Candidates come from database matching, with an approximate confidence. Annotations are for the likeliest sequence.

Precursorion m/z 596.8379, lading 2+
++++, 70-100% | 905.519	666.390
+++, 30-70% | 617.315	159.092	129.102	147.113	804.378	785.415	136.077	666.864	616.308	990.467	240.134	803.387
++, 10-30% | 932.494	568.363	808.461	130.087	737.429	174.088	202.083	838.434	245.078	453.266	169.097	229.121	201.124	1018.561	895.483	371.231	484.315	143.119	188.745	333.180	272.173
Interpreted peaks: 272.173: y2 +PR, 666.390: y6, 737.429: y7 +A, 808.461: y8 +A, 905.519: y9 +P, 453.266: y9(2+), 1018.561: b11, 240.134: internal PAA
Match: SSLPAAPSPLPR
Certainty: high
Formula: C53H89N15O16; Error: +0.1 ppm; Bond coverage: 6 of 11; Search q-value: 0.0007; Protein: B-cell linker protein (Blnk, Q9QUN3); Observed mass: 1191.661 Da; Stretches of unproven order: S1-L3, P7-L10

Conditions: The sample was obtained from Mus musculus. Proteins were proteolysed with trypsin. Acquisition details: instrument Orbitrap Exploris 480, fragmentation HCD.